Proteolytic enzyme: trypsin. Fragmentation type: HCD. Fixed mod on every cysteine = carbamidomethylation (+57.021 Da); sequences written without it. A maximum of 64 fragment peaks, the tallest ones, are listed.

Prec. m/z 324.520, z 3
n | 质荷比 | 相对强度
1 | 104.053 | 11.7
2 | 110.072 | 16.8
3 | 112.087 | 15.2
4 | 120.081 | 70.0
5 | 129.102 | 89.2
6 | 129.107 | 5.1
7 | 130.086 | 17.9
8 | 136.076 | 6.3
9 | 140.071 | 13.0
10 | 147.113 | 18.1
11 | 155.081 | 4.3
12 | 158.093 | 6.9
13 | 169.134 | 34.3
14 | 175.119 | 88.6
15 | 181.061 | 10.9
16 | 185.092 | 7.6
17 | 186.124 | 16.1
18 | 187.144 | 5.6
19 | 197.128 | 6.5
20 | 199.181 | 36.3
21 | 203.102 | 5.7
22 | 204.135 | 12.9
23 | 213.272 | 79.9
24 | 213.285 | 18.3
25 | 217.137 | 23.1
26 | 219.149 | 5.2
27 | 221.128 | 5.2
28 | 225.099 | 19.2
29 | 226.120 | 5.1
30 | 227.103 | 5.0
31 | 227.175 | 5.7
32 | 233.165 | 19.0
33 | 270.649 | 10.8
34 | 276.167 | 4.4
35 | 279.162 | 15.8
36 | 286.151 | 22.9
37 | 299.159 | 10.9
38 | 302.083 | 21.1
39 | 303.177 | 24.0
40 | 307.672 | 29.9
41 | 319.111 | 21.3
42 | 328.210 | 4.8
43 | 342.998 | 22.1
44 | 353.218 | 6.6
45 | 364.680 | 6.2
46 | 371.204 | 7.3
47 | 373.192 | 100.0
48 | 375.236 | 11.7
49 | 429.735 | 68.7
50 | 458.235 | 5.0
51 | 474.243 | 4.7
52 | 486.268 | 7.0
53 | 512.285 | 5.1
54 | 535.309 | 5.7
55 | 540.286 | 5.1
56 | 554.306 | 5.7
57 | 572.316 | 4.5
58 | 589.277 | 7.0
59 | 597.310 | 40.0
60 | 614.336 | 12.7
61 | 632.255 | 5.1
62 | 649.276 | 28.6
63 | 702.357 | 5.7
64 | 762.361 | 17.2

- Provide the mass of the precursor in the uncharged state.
  970.538 Da. Working: subtract the proton mass 1.00728 from the m/z, then multiply by 3.

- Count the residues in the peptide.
  The peptide has 8 residues.

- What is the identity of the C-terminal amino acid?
  Arginine (R)

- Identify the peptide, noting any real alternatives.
  ILMGPERR (near certain)

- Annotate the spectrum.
  175.119 [y1+], 279.162 [y4++], 614.336 [y5+], 307.672 [y5++], 373.192 [y6++], 429.735 [y7++], 227.175 [b2+], 512.285 [b5+], 158.093 [y1-NH3+], 540.286 [y4-NH3+], 270.649 [y4-NH3++], 597.310 [y5-NH3+], 299.159 [y5-NH3++], 364.680 [y6-NH3++], 199.181 [a2+], 104.053 [Imm-M], 112.087 [Imm-R-NH3]

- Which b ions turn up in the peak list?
  b2 and b5.

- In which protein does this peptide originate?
  ATP-dependent zinc metalloprotease YME1L1 (YME1L1, Q96TA2, Homo sapiens), residues 577 to 584; it is shared, with other genes numbering 2.

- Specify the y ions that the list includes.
  y1, y4, y5, y6 and y7.